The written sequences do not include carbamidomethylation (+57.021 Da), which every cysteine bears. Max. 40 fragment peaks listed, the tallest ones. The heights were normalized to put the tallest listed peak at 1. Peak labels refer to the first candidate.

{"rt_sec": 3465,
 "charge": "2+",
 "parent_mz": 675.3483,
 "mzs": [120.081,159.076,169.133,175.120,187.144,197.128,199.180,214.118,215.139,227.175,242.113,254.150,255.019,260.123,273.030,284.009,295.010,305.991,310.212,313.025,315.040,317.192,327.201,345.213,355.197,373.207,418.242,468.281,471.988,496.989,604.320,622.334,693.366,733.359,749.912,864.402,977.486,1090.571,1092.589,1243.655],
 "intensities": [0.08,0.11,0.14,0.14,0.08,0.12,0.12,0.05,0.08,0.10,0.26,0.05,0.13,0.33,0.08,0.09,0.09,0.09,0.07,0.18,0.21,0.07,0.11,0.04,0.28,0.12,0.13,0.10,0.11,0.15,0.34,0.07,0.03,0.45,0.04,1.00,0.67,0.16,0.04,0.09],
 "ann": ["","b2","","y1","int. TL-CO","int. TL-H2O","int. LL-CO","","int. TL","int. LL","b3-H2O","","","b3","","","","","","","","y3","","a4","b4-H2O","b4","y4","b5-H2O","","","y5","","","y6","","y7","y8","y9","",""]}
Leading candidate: TGTLLMEWTAAR (prob. 99%)
Molecular formula: C59H96N16O18S | Theoretical neutral mass: 1348.6809 Da | Error: +0.8 ppm | Organism: Homo sapiens | Order not fixed by the main ion series: T1-G2

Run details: Organism: Homo sapiens. Fragmentation was done with HCD.